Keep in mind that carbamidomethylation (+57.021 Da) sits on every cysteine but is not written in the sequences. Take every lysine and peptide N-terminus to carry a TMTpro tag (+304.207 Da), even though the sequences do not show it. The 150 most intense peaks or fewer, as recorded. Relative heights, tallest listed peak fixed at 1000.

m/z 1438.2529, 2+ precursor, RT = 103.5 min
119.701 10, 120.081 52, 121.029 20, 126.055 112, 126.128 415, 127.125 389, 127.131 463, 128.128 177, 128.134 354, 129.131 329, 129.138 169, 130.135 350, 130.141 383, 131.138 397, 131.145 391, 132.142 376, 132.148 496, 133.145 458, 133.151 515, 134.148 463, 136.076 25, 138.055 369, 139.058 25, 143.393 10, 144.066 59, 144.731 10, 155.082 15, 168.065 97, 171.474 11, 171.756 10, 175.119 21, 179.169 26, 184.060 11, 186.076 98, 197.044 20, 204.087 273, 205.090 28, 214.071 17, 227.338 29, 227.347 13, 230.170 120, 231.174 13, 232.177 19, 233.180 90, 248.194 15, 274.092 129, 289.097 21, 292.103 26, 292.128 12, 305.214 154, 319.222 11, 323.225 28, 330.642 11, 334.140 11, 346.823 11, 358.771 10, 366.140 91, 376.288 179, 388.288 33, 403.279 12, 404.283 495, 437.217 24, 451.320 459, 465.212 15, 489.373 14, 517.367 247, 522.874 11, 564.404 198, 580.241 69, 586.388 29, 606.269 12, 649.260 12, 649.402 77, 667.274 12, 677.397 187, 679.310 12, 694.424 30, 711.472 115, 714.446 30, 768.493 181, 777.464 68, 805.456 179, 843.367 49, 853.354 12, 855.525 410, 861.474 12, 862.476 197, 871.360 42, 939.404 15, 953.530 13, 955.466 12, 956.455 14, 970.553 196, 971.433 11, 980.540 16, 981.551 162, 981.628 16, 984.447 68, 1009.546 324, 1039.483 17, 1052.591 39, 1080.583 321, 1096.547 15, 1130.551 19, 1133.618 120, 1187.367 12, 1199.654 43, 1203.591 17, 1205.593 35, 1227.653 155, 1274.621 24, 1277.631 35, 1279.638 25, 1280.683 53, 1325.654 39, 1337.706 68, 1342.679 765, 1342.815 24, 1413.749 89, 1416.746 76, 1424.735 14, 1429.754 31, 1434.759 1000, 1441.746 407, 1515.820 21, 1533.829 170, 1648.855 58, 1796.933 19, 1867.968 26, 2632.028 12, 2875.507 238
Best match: VLCQGFAFDVPGFYDSGFLK (near certain)
Mods: only the fixed ones
Monoisotopic mass: 2874.4912 Da
Mass error: +0.0 ppm
Bonds covered: 19 of 19
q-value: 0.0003
Residues the ladder does not order: none
What each peak is:
1434.759: y10
1342.679: b9
133.151: reporter
132.148: reporter
404.283: b1
127.131: reporter
134.148: reporter
451.320: y1
133.145: reporter
126.128: reporter
855.525: y5
1441.746: b10
131.138: reporter
131.145: reporter
127.125: reporter
130.141: reporter
132.142: reporter
128.134: reporter
130.135: reporter
129.131: reporter
1009.546: b6
1080.583: b7
517.367: b2
2875.507: precursor
564.404: y2
862.476: b5
970.553: y6
677.397: b3
768.493: y4
376.288: a1
805.456: b4
128.128: reporter
1533.829: y11
129.138: reporter
981.551: a6
1227.653: b8
305.214: tag ion
1133.618: y7
711.472: y3
1413.749: a10
649.402: a3
1416.746: y10-18
580.241: internal PGFYD
777.464: a4
1337.706: y9
1648.855: y12
1280.683: y8
120.081: imm. F
1199.654: a8
1052.591: a7
1325.654: b9-17
136.076: imm. Y
1515.820: y11-18
289.097: internal CQ
465.212: internal PGFY
155.082: internal PG
489.373: a2
953.530: y6-17
292.128: internal SGF
667.274: internal PGFYDS
334.140: internal AFD

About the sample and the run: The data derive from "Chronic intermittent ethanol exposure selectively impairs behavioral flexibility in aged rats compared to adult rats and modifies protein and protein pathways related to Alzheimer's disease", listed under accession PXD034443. Species sampled: Rattus norvegicus. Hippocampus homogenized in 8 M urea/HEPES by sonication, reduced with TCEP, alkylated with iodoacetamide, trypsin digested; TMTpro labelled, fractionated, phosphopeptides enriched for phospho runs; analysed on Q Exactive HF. Sample conditions: material: hippocampus; time: young adult (8 weeks old at start); tmt mix: ethanol gavage and water gavage rats; fraction: 15. Cleavage enzyme: trypsin. What were the spectra measured on? Q Exactive HF.